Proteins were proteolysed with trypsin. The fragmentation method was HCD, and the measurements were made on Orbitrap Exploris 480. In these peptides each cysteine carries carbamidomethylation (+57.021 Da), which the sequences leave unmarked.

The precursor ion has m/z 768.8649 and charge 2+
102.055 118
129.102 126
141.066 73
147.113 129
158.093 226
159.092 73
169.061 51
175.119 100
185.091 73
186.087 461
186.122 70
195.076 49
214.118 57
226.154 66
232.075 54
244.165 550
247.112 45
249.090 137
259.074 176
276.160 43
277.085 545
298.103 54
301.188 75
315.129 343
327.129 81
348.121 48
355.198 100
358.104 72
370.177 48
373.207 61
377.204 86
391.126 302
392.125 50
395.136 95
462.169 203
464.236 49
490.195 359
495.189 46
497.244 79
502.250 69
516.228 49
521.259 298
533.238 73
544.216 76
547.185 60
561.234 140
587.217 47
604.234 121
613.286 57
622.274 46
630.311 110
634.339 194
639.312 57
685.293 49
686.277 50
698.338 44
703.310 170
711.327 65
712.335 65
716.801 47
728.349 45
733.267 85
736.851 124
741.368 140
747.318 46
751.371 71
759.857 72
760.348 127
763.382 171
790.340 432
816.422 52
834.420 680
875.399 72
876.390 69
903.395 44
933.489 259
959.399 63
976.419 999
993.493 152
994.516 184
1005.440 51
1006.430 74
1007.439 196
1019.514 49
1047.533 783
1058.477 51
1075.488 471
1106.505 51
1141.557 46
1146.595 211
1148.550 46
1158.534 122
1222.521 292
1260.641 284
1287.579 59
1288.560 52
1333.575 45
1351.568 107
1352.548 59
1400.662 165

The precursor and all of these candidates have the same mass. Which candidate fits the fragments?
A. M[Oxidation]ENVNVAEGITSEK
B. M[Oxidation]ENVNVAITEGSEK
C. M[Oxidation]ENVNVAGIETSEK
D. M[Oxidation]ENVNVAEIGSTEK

D = M[Oxidation]ENVNVAEIGSTEK. b and y ions that find a matching peak: 16 for A, 13 for B, 14 for C and 18 for D.

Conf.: 99%
Fragment matches:
- 102.055: Imm-E
- 129.102: y1-H2O
- 147.113: y1
- 249.090: a2
- 259.074: b2-H2O
- 276.160: y2
- 277.085: b2
- 327.129: b3-CH4SO
- 377.204: y3
- 391.126: b3
- 464.236: y4
- 490.195: b4
- 521.259: y5
- 587.217: b5-NH3
- 604.234: b5
- 634.339: y6
- 639.312: b6-CH4SO
- 685.293: b6-H2O
- 686.277: b6-NH3
- 703.310: b6
- 759.857: parent-H2O 2+
- 760.348: parent-NH3 2+
- 763.382: y7
- 816.422: y8-H2O
- 834.420: y8
- 903.395: b8
- 933.489: y9
- 1047.533: y10
- 1146.595: y11
- 1260.641: y12
Probable second peptide in the scan: NAEM[Oxidation]VWCQEEPK (2+), giving b2 186.087, y2 244.165, b3 315.129, y3 373.207, y4 502.250, b5 561.234, y5 630.311, b6 747.318, y6 790.340, y7 976.419, y8 1075.488, y9 1222.521, y10 1351.568